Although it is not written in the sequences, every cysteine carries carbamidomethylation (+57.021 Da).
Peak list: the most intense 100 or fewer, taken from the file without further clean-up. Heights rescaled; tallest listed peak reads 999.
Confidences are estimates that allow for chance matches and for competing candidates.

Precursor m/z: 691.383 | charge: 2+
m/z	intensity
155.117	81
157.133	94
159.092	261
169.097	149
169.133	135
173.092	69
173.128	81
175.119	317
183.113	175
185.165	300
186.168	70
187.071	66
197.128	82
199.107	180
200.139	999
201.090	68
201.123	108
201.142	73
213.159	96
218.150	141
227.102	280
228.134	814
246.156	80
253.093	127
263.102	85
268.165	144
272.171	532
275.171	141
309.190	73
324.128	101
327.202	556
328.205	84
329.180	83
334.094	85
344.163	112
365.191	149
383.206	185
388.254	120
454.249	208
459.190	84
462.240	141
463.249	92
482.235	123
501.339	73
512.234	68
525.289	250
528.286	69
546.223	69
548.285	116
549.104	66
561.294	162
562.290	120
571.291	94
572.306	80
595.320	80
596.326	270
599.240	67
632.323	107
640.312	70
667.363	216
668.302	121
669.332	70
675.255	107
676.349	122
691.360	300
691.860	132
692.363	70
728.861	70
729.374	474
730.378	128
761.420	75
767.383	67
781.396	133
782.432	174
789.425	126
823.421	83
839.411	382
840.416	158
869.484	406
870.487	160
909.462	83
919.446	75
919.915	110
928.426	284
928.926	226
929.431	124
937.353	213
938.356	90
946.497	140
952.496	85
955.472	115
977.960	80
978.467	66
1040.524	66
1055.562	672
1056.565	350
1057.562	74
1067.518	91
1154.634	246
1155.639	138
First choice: NLVWSGSHLIGAK
Estimated probability: 99%
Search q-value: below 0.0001
Species: Ruegeria pomeroyi
Explained peaks: 159.092 (W immonium) | 200.139 (a2) | 201.123 (y2-NH3) | 201.142 (a2 isotope) | 218.150 (y2) | 228.134 (b2) | 275.171 (y3) | 309.190 (b3-H2O) | 327.202 (b3) | 328.205 (b3 isotope) | 388.254 (y4) | 501.339 (y5) | 528.286 (y10^2) | 640.312 (b6-NH3) | 869.484 (y9) | 870.487 (y9 isotope) | 1055.562 (y10) | 1056.565 (y10 isotope) | 1057.562 (y10 2nd isotope) | 1154.634 (y11) | 1155.639 (y11 isotope)
Apparently also in the isolation window: IAPVM(ox)DSEFDLGDAAAAHAR/3 at m/z 691.66, with 175.119 (y1) | 246.156 (y2) | 454.249 (y4) | 525.289 (y5) | 596.326 (y6) | 667.363 (y7) | 839.411 (y9) | 952.496 (y10) | 1067.518 (y11)

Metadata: The study's record names Alteromonas macleodii and Ruegeria pomeroyi DSS-3. Recorded for this sample: strain: DSS-3; material: cells; medium: acetate. Protease: trypsin. Acquired on Orbitrap Fusion.